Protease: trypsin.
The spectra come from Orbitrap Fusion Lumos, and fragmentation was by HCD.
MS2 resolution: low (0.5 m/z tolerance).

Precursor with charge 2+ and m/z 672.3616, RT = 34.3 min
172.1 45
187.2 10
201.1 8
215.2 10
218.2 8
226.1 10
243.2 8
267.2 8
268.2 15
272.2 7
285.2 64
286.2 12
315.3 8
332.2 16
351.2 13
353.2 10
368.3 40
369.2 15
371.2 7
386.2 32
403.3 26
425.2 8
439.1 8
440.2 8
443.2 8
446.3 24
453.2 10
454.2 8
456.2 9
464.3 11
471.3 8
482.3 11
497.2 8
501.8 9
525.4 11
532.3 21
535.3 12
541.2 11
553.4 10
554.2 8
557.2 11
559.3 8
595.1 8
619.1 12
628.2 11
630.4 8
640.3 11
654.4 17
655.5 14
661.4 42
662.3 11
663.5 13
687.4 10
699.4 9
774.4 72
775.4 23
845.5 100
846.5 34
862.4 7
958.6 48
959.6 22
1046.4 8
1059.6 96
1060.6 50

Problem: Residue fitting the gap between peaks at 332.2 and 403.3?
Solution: Gap: 71.1 | Match: alanine (A) | Residue mass: 71.0

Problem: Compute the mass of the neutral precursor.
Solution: 1342.709 Da, which is the difference m/z − 1.00728 multiplied by 2.

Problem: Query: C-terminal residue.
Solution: K, lysine.

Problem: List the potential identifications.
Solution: NGLTLALEEANAK, 0.99

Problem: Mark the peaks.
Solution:
mz,ion
172.1,b2
218.2,y2
267.2,b3-H2O
268.2,b3-NH3
285.2,b3
332.2,y3
368.3,b4-H2O
386.2,b4
403.3,y4
471.3,a5
482.3,b5-NH3
532.3,y5
553.4,b6-NH3
661.4,y6
662.3,y6 M+1
663.5,precursor-H2O^2
774.4,y7
775.4,y7 M+1
845.5,y8
846.5,y8 M+1
958.6,y9
959.6,y9 M+1
1059.6,y10
1060.6,y10 M+1